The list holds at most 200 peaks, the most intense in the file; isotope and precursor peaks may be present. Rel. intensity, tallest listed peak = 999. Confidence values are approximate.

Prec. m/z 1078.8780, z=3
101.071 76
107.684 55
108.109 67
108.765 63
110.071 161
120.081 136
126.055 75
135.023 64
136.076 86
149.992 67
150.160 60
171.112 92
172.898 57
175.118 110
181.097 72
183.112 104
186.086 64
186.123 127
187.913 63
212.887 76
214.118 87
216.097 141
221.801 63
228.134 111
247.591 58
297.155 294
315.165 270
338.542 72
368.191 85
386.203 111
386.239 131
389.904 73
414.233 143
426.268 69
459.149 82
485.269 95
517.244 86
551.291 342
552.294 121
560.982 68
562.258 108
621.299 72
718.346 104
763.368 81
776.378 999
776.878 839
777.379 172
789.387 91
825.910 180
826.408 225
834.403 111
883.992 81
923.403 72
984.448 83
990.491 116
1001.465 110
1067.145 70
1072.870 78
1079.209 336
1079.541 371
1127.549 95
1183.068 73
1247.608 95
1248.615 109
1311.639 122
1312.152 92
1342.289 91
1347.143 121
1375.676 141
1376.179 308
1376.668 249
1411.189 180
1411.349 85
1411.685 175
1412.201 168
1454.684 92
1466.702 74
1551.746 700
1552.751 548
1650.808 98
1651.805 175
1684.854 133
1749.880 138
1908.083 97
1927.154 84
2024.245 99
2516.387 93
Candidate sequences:
1. VTNVAGAQESMANLVVVPPTEHGVAPDFTQR (almost certain)
Molecular formula: C140H224N40O46S | Error: -0.5 ppm | Backbone bonds with an ion: 17 of 30 | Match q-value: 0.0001 | Species: Brugia malayi
Matched peaks: imm(Q) (101.071); imm(H) (110.071); imm(F) (120.081); internal VA (171.112); y1 (175.118); b2-H2O (183.112); internal AN (186.086); internal NV-CO (186.123); internal NV (214.118); internal TN (216.097); internal NL (228.134); b3-H2O (297.155); b3 (315.165); internal TNVA (386.203); a4 (386.239); b4 (414.233); internal NLVV (426.268); b5 (485.269); y4 (551.291); y4 M+1 (552.294); internal PPTEH (562.258); internal PTEHGV (621.299); y6 (763.368); y14++ (776.378); y14++ M+1 (776.878); y14++ M+2 (777.379); y15++ (825.910); y15++ M+1 (826.408); y7 (834.403); y9 (990.491); precursor-H2O+++ (1072.870); y10 (1127.549); y23++ (1247.608); y24++ (1311.639); y24++ M+1 (1312.152); y25++ (1347.143); y26++ (1375.676); y26++ M+1 (1376.179); y27++ (1411.189); y27++ M+1 (1411.685); y13 (1454.684); b29++ (1466.702); y14 (1551.746); y14 M+1 (1552.751); y15 (1650.808); y15 M+1 (1651.805); y16 (1749.880)

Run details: In terms of species, the sample is from Brugia malayi. Sample details: material: whole worms; time: adult male; treatment: PNGase F deglycosylation in 18O water; extract: total tryptic peptides (no enrichment). Protein cleavage by trypsin. The peptides were measured on Q Exactive.